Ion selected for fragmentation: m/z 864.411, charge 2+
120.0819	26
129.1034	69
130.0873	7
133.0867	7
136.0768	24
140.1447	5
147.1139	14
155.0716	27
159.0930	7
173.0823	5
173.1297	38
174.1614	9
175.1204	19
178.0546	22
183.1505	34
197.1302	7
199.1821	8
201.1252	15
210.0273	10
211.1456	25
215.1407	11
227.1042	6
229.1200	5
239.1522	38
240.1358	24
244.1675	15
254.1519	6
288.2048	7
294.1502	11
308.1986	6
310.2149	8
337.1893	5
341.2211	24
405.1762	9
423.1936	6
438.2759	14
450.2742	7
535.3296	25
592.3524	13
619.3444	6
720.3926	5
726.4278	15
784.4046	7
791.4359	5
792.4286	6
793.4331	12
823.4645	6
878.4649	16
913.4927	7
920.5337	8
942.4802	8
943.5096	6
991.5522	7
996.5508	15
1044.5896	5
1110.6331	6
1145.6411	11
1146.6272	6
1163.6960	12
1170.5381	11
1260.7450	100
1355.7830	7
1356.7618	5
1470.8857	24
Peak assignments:
mz,ion
147.11,y1
294.15,y2
423.19,y3
784.40,y6
201.13,b2
129.10,y1-H2O
130.09,y1-NH3
791.44,y7-CH4SO
878.46,y8-CH4SO
991.55,y9-CH4SO
240.14,b3-H2O
173.13,a2
120.08,F immonium
Call: SLGGNDELSATFLEM[Oxidation]K [0.90]
Modifications: oxidation on M15
Molecular formula: C73H118N18O28S
Calculated monoisotopic mass: 1726.8084 Da
Explained intensity: 26%
Bonds covered: 5 of 15
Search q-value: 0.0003
Neutral mass: 1726.807 Da
Stretches of unproven order: S1-L2, G3-A10, T11-L13

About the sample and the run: organism=Homo sapiens. Sample conditions: strain: Jurkat clone E6-1; material: cells; medium: RPMI-1640 with 10% FBS. Peptides were generated by digestion with trypsin. Acquisition instrument: Q Exactive. Fragments with a clear isotope pattern were recalculated as singly charged ions.